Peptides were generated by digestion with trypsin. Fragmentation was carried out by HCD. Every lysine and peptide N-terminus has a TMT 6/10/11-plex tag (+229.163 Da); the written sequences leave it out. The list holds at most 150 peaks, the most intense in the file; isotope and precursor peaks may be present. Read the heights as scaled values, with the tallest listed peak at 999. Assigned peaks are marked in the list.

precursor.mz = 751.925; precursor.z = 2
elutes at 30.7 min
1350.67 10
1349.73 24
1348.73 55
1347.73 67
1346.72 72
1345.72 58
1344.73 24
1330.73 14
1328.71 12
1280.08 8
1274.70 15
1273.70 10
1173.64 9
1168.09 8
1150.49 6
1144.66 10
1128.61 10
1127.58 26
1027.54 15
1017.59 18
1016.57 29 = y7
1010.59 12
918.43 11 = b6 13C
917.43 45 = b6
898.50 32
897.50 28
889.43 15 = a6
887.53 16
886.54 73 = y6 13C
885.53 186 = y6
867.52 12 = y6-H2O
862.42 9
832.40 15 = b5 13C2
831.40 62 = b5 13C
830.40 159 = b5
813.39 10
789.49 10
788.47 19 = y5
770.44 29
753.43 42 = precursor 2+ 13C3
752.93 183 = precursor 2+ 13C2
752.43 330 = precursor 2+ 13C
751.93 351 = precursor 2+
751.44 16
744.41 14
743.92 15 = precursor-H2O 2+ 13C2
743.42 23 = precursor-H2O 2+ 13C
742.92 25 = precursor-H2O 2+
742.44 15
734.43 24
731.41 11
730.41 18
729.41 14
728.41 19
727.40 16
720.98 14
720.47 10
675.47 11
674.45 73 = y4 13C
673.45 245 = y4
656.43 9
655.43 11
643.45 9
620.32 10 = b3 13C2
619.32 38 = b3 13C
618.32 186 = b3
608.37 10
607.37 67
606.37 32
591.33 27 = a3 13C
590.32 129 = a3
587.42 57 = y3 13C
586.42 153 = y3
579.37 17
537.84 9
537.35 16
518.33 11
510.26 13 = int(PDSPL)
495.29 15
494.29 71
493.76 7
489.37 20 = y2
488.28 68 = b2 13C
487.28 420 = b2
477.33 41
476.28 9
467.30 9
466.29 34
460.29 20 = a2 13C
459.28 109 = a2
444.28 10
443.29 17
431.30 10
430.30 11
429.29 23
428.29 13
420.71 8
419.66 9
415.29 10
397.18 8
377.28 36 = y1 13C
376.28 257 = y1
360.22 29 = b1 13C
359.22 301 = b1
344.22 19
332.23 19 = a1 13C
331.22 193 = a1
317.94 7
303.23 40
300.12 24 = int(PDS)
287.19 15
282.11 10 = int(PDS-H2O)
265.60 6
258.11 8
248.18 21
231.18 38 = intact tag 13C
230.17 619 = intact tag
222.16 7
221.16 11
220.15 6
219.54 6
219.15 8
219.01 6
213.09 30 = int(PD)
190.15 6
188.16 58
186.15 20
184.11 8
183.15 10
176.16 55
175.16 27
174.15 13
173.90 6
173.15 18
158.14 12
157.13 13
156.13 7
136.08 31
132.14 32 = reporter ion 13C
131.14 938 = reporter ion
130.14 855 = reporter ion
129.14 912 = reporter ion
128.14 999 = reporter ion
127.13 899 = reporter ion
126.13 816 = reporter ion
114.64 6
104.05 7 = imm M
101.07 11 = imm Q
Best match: EQMPDSPLK, probability 0.99
Modified residues: only the fixed ones | Molecular formula: C60[13C]8H113N13[15N]2O20S | Cleavages seen: 8 of 8 | Observed mass: 1501.835 Da | Order not fixed by the main ion series: none